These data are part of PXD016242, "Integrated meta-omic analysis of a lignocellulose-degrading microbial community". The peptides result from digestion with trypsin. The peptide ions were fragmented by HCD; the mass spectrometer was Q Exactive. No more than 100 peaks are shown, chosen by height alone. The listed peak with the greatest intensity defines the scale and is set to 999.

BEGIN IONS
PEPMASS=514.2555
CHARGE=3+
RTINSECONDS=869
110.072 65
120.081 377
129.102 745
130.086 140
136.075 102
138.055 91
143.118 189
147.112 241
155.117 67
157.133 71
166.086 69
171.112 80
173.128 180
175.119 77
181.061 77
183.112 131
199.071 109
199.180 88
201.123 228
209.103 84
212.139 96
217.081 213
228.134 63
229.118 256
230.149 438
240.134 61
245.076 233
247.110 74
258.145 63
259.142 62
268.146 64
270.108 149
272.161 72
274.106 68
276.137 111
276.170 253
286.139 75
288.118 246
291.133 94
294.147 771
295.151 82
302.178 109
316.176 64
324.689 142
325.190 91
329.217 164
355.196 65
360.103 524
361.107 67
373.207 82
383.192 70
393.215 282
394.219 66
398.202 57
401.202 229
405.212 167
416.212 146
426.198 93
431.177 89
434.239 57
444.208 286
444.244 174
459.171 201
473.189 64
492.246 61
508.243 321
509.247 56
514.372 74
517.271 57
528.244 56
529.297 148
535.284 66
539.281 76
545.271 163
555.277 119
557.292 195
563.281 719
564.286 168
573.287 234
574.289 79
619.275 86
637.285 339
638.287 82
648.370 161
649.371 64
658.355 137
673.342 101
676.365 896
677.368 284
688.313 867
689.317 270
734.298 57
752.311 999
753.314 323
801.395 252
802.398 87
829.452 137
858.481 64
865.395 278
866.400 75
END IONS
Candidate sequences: {"FKESAIIDEDVM[Oxidation]K": 0.99}
Mods: oxidation on M12
Precursor mass error: -2.8 ppm
Intensity explained: 71%
Protein's organism: Acetivibrio thermocellus
Neutral mass: 1539.745 Da
Stretches of unproven order: F1-K2
Peak identities: 147.112 = y1 +K, 294.147 = y2 +M[Oxidation], 393.215 = y3 +V, 508.243 = y4 +D, 637.285 = y5 +E, 752.311 = y6 +D, 865.395 = y7 +I, 276.170 = b2 +FK, 405.212 = b3 +E, 492.246 = b4 +S, 563.281 = b5 +A, 676.365 = b6 +I, 129.102 = y1-H2O, 130.086 = y1-NH3, 230.149 = y2-CH4SO, 276.137 = y2-H2O, 329.217 = y3-CH4SO, 444.244 = y4-CH4SO, 573.287 = y5-CH4SO, 619.275 = y5-H2O, 688.313 = y6-CH4SO, 734.298 = y6-H2O, 801.395 = y7-CH4SO, 259.142 = b2-NH3, 545.271 = b5-H2O, 658.355 = b6-H2O, 535.284 = a5, 648.370 = a6, 270.108 = int. ESA-H2O, 272.161 = int. SAI, 288.118 = int. ESA, 360.103 = int. DED, 401.202 = int. ESAI, 416.212 = int. KESA, 459.171 = int. DEDV, 473.189 = int. IDED, 120.081 = imm(F), 295.151 = y2 iso1, 361.107 = int. DED iso1, 394.219 = y3 iso1, 509.247 = y4 iso1, 564.286 = b5 iso1, 574.289 = y5-CH4SO iso1, 638.287 = y5 iso1, 649.371 = a6 iso1, 677.368 = b6 iso1, 689.317 = y6-CH4SO iso1, 753.314 = y6 iso1, 802.398 = y7-CH4SO iso1, 866.400 = y7 iso1